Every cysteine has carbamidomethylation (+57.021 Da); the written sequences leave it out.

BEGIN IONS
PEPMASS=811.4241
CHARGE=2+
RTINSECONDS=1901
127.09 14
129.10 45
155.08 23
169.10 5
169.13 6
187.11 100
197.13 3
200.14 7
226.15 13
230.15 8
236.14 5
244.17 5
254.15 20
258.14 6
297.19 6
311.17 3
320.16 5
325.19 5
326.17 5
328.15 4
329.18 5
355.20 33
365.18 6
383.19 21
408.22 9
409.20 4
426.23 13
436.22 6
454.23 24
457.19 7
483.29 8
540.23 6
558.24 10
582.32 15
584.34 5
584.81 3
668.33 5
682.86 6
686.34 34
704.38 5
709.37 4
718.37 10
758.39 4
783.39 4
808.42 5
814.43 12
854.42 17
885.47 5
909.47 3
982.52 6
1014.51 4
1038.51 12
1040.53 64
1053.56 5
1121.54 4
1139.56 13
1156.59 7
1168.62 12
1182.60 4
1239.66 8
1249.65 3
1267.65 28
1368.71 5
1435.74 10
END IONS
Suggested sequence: GPVEAKPETETKPAPA (very strong)
Chemical formula: C71H116N18O25 | Intensity explained: 81% | Bond coverage: 12 of 15 | Precursor neutral mass: 1620.834 Da | Specificity: one end was not made by the enzyme | Order not fixed by the main ion series: G1-P2, P7-E8, P15-A16
Ion assignments:
- 127.09: a2
- 155.08: b2
- 169.10: y2-H2O
- 169.13: internal PV-CO
- 187.11: y2
- 197.13: internal PV
- 200.14: internal AK
- 226.15: a3
- 230.15: internal TK
- 236.14: b3-H2O
- 254.15: b3
- 258.14: y3
- 297.19: internal AKP
- 311.17: internal EAK-H2O
- 326.17: internal PVE
- 328.15: internal PET
- 329.18: internal EAK
- 355.20: y4
- 365.18: b4-H2O
- 383.19: b4
- 426.23: a5
- 436.22: b5-H2O
- 454.23: b5
- 457.19: internal PETE
- 483.29: y5
- 558.24: internal PETET
- 582.32: b6
- 584.34: y6
- 584.81: y11++
- 682.86: b13++
- 686.34: internal PETETK
- 709.37: b14-H2O++
- 718.37: b14++
- 758.39: b15-NH3++
- 808.42: b8
- 814.43: y8
- 909.47: b9
- 1038.51: b10
- 1040.53: y10
- 1121.54: b11-H2O
- 1139.56: b11
- 1168.62: y11
- 1239.66: y12
- 1249.65: b12-H2O
- 1267.65: b12
- 1368.71: y13
- 1435.74: b14

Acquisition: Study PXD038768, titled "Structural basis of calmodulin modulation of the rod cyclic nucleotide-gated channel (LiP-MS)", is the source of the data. Organism: Bos taurus. Sample details: material: rod outer segment membranes. Proteins were cut into peptides with trypsin. These are HCD spectra acquired on Orbitrap Exploris 480.